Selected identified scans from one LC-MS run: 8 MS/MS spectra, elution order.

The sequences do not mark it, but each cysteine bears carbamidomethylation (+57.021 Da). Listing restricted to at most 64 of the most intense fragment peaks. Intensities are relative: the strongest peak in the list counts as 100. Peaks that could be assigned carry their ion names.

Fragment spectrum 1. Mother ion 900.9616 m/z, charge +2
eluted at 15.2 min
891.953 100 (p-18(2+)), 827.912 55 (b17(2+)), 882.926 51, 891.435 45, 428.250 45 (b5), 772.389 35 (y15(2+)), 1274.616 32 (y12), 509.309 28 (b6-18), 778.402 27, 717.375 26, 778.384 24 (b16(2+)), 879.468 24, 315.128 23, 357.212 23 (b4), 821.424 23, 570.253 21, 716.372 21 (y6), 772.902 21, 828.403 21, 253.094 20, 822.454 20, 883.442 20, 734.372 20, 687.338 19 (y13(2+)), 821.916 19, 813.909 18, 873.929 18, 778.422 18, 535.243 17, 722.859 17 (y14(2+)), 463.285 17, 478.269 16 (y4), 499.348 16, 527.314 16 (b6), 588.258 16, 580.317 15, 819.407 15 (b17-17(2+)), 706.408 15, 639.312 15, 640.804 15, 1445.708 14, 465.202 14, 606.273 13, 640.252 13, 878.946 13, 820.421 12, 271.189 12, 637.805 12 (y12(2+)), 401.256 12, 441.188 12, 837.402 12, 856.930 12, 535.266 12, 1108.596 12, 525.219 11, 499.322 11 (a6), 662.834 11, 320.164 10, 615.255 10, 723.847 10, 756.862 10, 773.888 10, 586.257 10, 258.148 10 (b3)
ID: GTVVAVGNGSKDHTMTVK [0.90]
Formula: C75H129N23O26S | Backbone bonds with an ion: 8 of 17 | Order not fixed by the main ion series: G1-V3, G7-D12, H13-T14, M15-T16

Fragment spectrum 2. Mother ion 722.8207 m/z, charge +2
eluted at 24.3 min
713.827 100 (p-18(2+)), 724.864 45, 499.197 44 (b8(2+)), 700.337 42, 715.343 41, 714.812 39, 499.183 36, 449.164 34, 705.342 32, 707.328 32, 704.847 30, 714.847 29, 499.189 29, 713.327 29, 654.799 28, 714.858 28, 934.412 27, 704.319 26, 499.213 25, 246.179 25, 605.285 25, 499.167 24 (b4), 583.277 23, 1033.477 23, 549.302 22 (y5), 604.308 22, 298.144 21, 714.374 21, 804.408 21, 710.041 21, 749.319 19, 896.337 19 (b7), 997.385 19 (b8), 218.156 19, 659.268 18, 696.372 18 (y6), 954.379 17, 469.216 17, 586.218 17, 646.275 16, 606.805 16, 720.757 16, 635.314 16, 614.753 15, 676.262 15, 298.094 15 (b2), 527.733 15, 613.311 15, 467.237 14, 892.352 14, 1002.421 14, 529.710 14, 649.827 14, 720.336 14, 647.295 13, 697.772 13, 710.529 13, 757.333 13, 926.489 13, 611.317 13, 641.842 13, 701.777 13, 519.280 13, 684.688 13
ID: HCNSSYFTMVAK [0.90]
Formula: C62H93N17O19S2 | Backbone bonds with an ion: 5 of 11 | Order not fixed by the main ion series: H1-C2, N3-S4, S5-Y6, M9-K12

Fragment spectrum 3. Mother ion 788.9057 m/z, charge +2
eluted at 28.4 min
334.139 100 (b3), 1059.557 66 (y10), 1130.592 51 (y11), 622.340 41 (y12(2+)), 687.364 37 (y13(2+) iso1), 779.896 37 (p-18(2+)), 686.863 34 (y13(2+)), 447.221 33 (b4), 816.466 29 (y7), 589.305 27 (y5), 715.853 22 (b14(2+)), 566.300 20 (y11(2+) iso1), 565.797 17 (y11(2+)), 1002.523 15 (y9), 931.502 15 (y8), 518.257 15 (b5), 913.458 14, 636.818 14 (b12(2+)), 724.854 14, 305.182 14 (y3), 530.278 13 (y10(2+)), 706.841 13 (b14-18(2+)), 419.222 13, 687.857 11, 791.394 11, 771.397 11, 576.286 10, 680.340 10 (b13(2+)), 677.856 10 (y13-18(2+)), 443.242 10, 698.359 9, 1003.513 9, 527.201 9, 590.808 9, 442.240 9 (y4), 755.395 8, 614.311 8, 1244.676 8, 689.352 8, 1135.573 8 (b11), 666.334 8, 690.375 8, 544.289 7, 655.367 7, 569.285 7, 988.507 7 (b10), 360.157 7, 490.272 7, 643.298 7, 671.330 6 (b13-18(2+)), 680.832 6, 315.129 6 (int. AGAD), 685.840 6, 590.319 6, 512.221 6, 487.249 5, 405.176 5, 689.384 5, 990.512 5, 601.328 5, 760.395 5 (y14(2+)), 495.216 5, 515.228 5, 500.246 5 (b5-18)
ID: GFEIAGADKVFHSAK [0.99]
Formula: C72H109N19O21 | Backbone bonds with an ion: 13 of 14 | Order not fixed by the main ion series: K9-V10

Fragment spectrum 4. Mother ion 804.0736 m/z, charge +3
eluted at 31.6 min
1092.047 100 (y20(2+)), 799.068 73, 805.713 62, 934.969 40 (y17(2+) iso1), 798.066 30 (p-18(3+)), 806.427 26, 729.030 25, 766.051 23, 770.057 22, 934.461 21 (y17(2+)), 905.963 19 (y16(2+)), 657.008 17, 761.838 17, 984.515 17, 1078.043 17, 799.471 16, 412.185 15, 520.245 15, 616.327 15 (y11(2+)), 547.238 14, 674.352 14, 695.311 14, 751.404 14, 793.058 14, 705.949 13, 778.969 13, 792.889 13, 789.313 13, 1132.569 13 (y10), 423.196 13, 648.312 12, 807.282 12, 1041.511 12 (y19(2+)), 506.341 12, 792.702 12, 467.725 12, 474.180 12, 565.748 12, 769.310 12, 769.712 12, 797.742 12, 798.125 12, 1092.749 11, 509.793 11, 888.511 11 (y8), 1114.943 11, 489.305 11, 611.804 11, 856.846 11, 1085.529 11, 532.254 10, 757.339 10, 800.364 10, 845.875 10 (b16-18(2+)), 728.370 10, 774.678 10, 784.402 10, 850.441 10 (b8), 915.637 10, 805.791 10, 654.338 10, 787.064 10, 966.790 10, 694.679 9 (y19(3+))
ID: NITDVGHIVDDVDEGEDKIAKK [0.90]
Formula: C102H168N28O39 | Backbone bonds with an ion: 8 of 21 | Order not fixed by the main ion series: N1-I2, D4-V5, H7-I8, V9-D11, D13-E14, G15-K22

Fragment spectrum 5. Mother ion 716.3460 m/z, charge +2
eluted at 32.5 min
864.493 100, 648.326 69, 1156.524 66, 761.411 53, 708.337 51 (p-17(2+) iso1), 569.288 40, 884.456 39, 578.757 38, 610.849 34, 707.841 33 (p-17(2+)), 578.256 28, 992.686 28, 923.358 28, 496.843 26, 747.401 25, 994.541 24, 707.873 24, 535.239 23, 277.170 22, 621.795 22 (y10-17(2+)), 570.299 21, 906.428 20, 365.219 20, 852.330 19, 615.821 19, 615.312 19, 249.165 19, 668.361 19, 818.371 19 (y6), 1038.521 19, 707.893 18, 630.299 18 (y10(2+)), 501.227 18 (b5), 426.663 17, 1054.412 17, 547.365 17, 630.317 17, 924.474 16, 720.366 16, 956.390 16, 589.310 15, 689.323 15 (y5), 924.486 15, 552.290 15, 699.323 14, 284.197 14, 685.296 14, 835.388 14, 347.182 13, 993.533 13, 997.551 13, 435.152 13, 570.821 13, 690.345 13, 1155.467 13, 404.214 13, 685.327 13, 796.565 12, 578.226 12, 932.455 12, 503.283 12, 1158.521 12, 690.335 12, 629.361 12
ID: ATQEAIEMYTFK [0.90]
Formula: C64H98N14O21S | Backbone bonds with an ion: 4 of 11 | Order not fixed by the main ion series: A1-T2, Q3-A5, M8-K12

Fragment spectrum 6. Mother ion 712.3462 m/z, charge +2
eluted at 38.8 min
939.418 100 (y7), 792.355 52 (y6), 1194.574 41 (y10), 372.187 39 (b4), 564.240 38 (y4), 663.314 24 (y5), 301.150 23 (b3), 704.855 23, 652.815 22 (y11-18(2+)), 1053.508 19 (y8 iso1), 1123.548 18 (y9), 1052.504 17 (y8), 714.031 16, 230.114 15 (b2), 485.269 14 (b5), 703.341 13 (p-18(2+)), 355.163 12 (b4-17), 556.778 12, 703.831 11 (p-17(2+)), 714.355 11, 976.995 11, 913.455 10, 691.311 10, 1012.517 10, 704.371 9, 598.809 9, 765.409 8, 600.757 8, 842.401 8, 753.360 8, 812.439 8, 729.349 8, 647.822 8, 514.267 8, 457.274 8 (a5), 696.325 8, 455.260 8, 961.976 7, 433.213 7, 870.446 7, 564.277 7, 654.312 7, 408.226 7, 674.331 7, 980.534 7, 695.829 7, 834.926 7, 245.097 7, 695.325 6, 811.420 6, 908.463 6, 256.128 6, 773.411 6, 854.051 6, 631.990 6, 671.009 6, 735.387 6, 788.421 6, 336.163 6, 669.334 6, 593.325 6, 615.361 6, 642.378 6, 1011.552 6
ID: TQAALFEVMEER [0.99]
Formula: C61H98N16O21S | Backbone bonds with an ion: 7 of 11 | Order not fixed by the main ion series: T1-Q2, M9-R12

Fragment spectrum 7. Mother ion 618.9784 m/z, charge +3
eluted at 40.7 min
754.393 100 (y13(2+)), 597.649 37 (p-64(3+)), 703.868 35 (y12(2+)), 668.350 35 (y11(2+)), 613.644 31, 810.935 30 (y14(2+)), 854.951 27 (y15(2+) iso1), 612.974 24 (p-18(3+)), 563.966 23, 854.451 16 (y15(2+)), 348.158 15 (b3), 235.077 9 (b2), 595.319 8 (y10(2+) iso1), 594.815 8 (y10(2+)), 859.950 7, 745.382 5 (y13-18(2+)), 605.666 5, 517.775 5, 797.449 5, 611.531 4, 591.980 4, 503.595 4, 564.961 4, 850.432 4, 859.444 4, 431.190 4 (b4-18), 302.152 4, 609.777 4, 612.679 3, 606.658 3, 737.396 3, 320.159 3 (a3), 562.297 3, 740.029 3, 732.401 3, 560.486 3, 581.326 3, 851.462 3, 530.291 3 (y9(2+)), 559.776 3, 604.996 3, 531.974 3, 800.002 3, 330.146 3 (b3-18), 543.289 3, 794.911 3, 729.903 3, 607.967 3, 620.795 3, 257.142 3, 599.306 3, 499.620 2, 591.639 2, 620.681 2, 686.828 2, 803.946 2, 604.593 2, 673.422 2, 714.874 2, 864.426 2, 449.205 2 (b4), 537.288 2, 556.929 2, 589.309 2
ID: M(+15.99)SITAFENLISTAERR [0.90]
Formula: C78H131N23O27S | Backbone bonds with an ion: 7 of 15 | Order not fixed by the main ion series: N8-R16

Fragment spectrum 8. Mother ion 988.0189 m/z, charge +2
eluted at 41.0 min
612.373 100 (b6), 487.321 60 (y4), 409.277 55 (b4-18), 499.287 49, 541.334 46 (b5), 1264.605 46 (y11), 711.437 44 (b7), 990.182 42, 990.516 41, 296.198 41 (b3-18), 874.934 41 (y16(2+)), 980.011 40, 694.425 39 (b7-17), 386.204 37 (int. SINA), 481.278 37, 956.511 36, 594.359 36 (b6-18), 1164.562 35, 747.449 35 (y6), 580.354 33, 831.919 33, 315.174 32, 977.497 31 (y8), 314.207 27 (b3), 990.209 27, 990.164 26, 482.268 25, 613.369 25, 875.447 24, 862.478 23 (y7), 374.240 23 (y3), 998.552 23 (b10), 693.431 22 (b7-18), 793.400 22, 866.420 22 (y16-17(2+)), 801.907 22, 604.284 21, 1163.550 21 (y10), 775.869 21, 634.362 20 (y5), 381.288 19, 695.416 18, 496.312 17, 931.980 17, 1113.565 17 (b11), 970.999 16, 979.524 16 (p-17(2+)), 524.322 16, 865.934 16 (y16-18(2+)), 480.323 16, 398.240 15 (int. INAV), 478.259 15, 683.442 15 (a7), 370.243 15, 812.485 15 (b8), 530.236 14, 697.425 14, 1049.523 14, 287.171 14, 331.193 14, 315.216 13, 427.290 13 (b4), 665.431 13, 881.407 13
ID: LISINAVTDADDLM(+15.99)IINK [0.99]
Formula: C85H147N21O30S | Backbone bonds with an ion: 13 of 17 | Order not fixed by the main ion series: D9-A10, I16-K18

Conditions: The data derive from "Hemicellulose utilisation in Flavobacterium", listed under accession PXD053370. The sample was taken from Flavobacterium sp. F52. Conditions of this sample: material: whole cells; medium: minimal A medium with glucose. The protease here was trypsin. What were the spectra measured on? Orbitrap Fusion.